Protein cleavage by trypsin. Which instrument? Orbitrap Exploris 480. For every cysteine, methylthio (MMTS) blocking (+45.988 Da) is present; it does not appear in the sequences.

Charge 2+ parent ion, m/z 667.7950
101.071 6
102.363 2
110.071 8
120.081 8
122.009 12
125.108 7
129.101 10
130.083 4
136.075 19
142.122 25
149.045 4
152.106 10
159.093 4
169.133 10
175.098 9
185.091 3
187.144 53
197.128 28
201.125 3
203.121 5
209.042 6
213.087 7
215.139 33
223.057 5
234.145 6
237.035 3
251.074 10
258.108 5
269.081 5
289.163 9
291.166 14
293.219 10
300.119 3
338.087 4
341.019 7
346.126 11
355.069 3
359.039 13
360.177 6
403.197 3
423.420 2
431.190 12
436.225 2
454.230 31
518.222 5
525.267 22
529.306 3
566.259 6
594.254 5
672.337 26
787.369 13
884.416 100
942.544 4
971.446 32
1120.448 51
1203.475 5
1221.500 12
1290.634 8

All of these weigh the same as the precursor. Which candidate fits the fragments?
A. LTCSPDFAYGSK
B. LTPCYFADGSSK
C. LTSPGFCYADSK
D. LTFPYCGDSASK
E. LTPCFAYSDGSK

A, which is LTCSPDFAYGSK.

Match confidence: 90%
Interpreted peaks:
imm(F): 120.081
y_1-H2O: 129.101
imm(Y): 136.075
internal SP: 185.091
a_2: 187.144
b_2-H2O: 197.128
internal CS-CO: 209.042
internal PD: 213.087
b_2: 215.139
y_2: 234.145
internal CS: 237.035
y_3: 291.166
internal SPD: 300.119
internal TCS: 338.087
b_3-H2O: 346.126
internal PDFA: 431.190
y_4-H2O: 436.225
y_4: 454.230
y_5: 525.267
internal PDFAY: 594.254
y_6: 672.337
y_7: 787.369
y_8: 884.416
y_9: 971.446
y_10: 1120.448
y_11-H2O: 1203.475
y_11: 1221.500